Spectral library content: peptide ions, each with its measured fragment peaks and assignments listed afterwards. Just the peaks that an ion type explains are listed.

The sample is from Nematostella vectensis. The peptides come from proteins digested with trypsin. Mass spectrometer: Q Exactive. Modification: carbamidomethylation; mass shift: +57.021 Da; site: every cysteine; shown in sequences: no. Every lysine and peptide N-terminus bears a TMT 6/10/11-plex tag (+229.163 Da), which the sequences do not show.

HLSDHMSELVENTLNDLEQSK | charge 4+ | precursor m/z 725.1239
101.071	12	imm(Q)
102.055	15	imm(E)
104.053	5	imm(M)
110.071	19	imm(H)
183.112	2	internal LS-H2O
187.143	8	internal TL-CO
188.102	4	internal NT-CO
197.128	2	internal TL-H2O
198.087	11	internal NT-H2O
201.123	17	internal LS
202.082	5	internal ND-CO
215.138	11	internal TL
216.097	11	internal NT
226.081	7	internal EN-H2O
228.133	4	internal LN
229.118	10	internal VE
230.076	18	internal ND
230.169	32	cleaved tag
240.097	11	internal EQ-H2O
243.133	9	internal EL
244.092	5	internal EN
258.108	3	internal EQ
325.150	3	internal VEN-H2O
327.128	11	internal ENT-H2O
329.180	3	internal NTL
343.160	22	internal VEN
345.139	6	internal ENT
367.228	7	b(1)
376.274	66	y(1)
444.206	5	internal VENT
445.296	3	y(2)-H2O
462.304	2	b(2)-H2O
463.306	96	y(2)
472.202	2	internal NDLE
480.312	6	b(2)
573.354	23	y(3)-H2O
574.337	21	y(3)-NH3
574.945	3	b(13)³⁺
591.362	4	y(3)
682.370	22	b(4)
702.396	14	y(4)-H2O
703.378	3	y(4)-NH3
720.406	54	y(4)
791.433	19	a(5)
801.419	3	b(5)-H2O
819.428	46	b(5)
833.489	10	y(5)
922.475	5	y(14)-NH3²⁺
948.516	8	y(6)
950.467	26	b(6)
1019.489	11	b(7)-H2O
1037.500	19	b(7)
1062.560	10	y(7)
1148.532	33	b(8)-H2O
1166.542	100	b(8)
1251.631	14	a(9)
1279.625	81	b(9)
1350.698	8	a(10)
1360.680	4	b(10)-H2O
1378.693	43	b(10)
1489.725	3	b(11)-H2O
1507.735	29	b(11)
1621.778	19	b(12)
1704.814	23	b(13)-H2O
1722.825	8	b(13)
2047.963	2	b(16)-NH3
Confidence in the match: high

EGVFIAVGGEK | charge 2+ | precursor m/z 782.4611
102.055	1	imm(E)
120.081	7	imm(F)
230.169	100	cleaved tag
233.164	2	internal FI-CO
261.159	2	internal FI
304.164	4	internal GVF
331.216	18	a(1)
332.196	3	internal FIA
359.211	34	b(1)
376.275	45	y(1)
388.238	4	a(2)
416.233	37	b(2)
431.264	1	internal VFIA
487.306	34	a(3)
505.316	8	y(2)
515.301	60	b(3)
562.338	18	y(3)
601.351	1	y(4)-H2O
619.359	70	y(4)
634.375	14	a(4)
662.369	70	b(4)
718.427	35	y(5)
747.458	13	a(5)
771.455	2	y(6)-H2O
775.453	51	b(5)
789.464	58	y(6)
818.497	3	a(6)
846.489	52	b(6)
902.547	26	y(7)
917.562	3	a(7)
945.557	27	b(7)
1002.579	9	b(8)
1031.602	1	y(8)-H2O
1049.616	31	y(8)
1059.598	4	b(9)
1148.684	4	y(9)
1160.650	2	a(10)
1188.642	9	b(10)
1205.704	16	y(10)
Confidence in the match: high